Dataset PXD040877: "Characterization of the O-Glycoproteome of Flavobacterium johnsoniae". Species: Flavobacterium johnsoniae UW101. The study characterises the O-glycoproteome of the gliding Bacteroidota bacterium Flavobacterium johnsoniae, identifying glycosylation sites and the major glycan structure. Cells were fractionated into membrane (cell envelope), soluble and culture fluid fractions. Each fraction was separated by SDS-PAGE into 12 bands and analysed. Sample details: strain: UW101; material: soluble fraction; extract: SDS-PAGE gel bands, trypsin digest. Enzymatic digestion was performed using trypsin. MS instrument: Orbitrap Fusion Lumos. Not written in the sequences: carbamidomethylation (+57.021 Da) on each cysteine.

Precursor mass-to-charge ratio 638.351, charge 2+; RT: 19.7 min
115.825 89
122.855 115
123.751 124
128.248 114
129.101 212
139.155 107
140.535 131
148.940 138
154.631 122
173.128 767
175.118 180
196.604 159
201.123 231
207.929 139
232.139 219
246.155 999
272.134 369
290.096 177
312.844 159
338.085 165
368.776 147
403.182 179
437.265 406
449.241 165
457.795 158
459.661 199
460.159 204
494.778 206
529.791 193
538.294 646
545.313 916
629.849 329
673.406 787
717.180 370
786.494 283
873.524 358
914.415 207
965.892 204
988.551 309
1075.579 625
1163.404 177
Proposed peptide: SLSDSLKGKQGR
Estimated probability: 99%
Mods: none
Molecular formula: C52H94N18O19
Calculated mass: 1274.6943 Da
Explained intensity: 53%
Backbone bonds with an ion: 8 of 11
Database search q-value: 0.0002
From protein: DNA-directed RNA polymerase subunit beta' (rpoC, A5FIJ4)
Location: 347-358
Species: Flavobacterium johnsoniae
Observed mass: 1274.687 Da
Stretches of unproven order: S1-L2, G8-Q10
Fragment ions: a2 (173.128), y1 (175.118), b2 (201.123), y2 (232.139), int. SDS (290.096), b4 (403.182), y8^2 (437.265), y9^2 (494.778), y10^2 (538.294), y5 (545.313), y6 (673.406), y7 (786.494), y8 (873.524), y9 (988.551), y10 (1075.579)